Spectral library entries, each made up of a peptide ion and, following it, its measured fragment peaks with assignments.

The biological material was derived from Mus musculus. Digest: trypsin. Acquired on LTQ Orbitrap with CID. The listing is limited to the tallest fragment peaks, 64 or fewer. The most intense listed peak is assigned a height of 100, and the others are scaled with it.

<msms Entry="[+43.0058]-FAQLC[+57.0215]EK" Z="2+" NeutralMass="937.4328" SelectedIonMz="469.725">
<mz>120.081 163.087 191.081 262.118 276.155 339.168 347.171 373.151 374.687 390.177 418.176 436.186 439.216 439.707 448.221 460.718 503.261 531.259 549.270 663.291 677.328 701.324 730.355 748.365 792.334</mz>
<intensity>1 10 6 6 2 1 2 1 2 6 2 23 6 6 100 5 20 1 18 2 12 2 1 27 4</intensity>
<ion>"imm F" "a1" "b1" "b2" "y2" "y5^2" "" "b3-17" "y6^2" "b3" "y3-18" "y3" "" "" "" "precursor-18^2" "b4" "y4-18" "y4" "b5" "y5" "" "y6-18" "y6" "b6"</ion>
</msms>
Confidence: fairly high